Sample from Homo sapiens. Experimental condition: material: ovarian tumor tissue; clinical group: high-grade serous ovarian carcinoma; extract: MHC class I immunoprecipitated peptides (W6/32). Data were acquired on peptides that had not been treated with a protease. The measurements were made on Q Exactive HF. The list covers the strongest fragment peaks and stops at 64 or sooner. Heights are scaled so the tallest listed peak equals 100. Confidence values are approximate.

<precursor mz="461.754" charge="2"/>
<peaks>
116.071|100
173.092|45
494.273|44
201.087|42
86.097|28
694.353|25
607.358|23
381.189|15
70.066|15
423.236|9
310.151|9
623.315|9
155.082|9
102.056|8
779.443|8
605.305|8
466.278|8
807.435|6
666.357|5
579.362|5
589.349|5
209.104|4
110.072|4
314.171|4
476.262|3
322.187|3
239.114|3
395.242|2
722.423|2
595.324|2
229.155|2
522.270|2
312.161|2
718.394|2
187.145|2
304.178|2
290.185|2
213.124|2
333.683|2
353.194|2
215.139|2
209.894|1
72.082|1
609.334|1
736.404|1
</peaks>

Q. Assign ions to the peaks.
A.
116.071 → y1
173.092 → b2
423.236 → b4
607.358 → b6
304.178 → b6 2+
736.404 → b7
807.435 → b8
155.082 → b2-H2O
589.349 → b6-H2O
718.394 → b7-H2O
395.242 → a4
579.362 → a6
779.443 → a8
201.087 → int. AE
314.171 → int. IAE
322.187 → int. ALH
70.066 → immonium P
86.097 → immonium L/I
102.056 → immonium E
110.072 → immonium H

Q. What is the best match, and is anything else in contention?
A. TALHIAEAP - 95%